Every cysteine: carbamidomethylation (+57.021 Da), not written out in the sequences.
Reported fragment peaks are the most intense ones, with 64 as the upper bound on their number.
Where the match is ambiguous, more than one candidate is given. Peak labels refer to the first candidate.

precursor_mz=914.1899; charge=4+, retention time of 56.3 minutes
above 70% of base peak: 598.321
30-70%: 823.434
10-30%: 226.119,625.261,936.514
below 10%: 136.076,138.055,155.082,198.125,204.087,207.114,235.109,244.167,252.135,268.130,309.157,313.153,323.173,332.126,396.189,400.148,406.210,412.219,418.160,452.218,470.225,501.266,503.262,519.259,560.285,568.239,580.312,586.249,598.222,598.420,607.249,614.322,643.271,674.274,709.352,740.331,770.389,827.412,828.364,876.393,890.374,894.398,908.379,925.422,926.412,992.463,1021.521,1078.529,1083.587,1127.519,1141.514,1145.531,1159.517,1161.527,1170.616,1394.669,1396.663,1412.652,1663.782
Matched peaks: 501.266: y4, 598.321: y5, 823.434: y7, 412.219: y7^2, 936.514: y8, 1083.587: y9, 1170.616: y10, 418.160: b5, 586.249: b7, 643.271: b8, 740.331: b9, 894.398: b11, 1145.531: b14, 1412.652: b17, 1663.782: b20, 580.312: y5-H2O, 709.352: y6-NH3, 400.148: b5-H2O, 568.239: b7-H2O, 625.261: b8-H2O, 876.393: b11-H2O, 1127.519: b14-H2O, 155.082: internal-GP, 198.125: internal-PQ-CO, 207.114: internal-FS-CO, 226.119: internal-PQ, 235.109: internal-FS, 252.135: internal-GPP, 268.130: internal-GPP[Oxidation], 309.157: internal-GPPG, 313.153: internal-SGPA, 323.173: internal-PQP, 396.189: internal-PPSGG, 406.210: internal-PGPPG, 452.218: internal-PPQE, 503.262: internal-PPGPPG, 519.259: internal-PPGPP[Oxidation]G, 136.076: Imm-Y
Top candidate: TGDSGPAGPPGPPGPP[Oxidation]GPPGPPSGGYDFSFLPQPPQEK
How sure: very low, 20%
Alternatives: TGDSGPAGPPGPPGPPGPP[Oxidation]GPPSGGYDFSFLPQPPQEK [very low, 10%]; another sequence or form [medium, 70%]
Measured neutral mass: 3652.730 Da

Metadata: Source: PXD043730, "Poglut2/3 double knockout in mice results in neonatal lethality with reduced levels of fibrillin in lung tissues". The sample is from Mus musculus. Proteins were digested with trypsin. For these measurements the instrument was Q Exactive and fragmentation was done by HCD.